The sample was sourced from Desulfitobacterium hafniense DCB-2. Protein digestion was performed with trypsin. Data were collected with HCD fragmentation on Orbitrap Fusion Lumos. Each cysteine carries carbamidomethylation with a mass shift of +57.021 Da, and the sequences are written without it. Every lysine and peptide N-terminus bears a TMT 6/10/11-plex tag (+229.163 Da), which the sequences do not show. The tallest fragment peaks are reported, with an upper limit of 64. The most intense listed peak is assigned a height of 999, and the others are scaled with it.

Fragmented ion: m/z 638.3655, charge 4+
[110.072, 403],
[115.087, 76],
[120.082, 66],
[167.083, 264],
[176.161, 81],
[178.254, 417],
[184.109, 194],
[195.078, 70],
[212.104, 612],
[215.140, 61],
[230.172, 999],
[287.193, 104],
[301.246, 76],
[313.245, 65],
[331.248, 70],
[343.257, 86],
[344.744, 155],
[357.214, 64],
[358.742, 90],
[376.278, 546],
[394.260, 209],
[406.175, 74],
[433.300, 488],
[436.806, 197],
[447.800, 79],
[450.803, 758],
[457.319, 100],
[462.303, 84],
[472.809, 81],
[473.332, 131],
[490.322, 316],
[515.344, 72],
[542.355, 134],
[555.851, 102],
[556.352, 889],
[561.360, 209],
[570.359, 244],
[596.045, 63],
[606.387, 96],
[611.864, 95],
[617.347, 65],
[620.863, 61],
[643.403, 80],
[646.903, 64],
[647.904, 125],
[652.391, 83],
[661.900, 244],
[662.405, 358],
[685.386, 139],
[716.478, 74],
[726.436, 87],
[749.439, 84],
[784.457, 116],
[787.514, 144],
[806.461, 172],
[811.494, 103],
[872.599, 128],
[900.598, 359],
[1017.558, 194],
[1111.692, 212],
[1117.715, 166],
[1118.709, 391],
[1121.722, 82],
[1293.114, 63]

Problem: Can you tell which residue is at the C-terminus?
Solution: Lysine (K).

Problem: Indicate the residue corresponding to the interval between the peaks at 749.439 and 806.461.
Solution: Spacing 57.022 -> glycine (G), residue mass 57.021.

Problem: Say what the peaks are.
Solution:
mz,ion
376.278,y1
490.322,y2
561.360,y3
662.405,y4
749.439,y5
806.461,y6
1017.558,y8
716.478,b2
358.742,b2++
787.514,b3
394.260,b3++
900.598,b4
450.803,b4++
1111.692,b6
556.352,b6++
661.900,b8++
872.599,a4
230.172,cleaved tag

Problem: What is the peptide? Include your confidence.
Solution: KEALPNPNPNPNGSTANK - secure, 99%

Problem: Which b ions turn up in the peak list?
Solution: b2, b3, b4, b6 and b8.

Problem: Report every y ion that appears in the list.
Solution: y1, y2, y3, y4, y5, y6 and y8.